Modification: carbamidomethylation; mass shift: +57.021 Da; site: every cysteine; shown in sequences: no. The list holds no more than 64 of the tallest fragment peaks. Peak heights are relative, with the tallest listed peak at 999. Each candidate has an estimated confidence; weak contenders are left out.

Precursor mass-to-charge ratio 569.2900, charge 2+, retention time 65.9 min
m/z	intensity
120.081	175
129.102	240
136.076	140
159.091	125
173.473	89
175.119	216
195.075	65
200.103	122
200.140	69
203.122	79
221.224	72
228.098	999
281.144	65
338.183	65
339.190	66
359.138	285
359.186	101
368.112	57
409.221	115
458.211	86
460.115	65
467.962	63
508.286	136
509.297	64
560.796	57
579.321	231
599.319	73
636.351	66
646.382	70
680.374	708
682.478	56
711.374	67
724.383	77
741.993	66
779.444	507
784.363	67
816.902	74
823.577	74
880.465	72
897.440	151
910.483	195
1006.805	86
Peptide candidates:
1. [+27.9949]-GAAMVTAVAYR, 0.90
Chemical formula: C49H80N14O15S
Monoisotopic mass: 1136.5648 Da
Matched intensity: 61%
Backbone bonds with an ion: 8 of 10
Stretches of unproven order: G1-A3
Fragment matches: 136.076 immonium Y, 175.119 y1, 200.103 a3, 228.098 b3, 338.183 y2, 359.138 b4, 409.221 y3, 458.211 b5, 508.286 y4, 579.321 y5, 680.374 y6, 779.444 y7, 910.483 y8

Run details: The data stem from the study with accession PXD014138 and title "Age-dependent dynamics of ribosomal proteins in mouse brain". Origin (species): Mus musculus. Proteins were subjected to digestion with trypsin. Which instrument? Orbitrap Fusion.